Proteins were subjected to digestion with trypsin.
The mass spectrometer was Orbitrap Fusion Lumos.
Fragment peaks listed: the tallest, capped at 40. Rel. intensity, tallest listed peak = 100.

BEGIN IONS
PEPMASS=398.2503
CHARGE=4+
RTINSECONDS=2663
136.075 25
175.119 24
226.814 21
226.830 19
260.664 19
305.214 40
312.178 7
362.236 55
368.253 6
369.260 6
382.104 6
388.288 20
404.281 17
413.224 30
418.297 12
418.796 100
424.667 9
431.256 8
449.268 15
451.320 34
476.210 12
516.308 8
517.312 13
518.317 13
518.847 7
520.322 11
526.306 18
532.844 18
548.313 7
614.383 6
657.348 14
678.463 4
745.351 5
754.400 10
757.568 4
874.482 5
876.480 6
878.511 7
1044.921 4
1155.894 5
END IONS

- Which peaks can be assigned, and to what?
  y1	175.119
y2	312.178
y3	413.224
y4	526.306
y5	657.348
y6	754.400
b1	404.281
b2^2	418.796
b4^2	532.844
intact tag	305.214

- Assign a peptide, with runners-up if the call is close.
  * [+304.2071]-VK[+304.2071]PMITHR, near certain

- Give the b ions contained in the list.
  b1, b2 and b4.

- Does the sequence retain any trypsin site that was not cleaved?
  Missed sites: 0.

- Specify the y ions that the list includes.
  y1, y2, y3, y4, y5 and y6.

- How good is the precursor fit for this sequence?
  A theoretical m/z of 398.2506 puts the error at -0.7 ppm.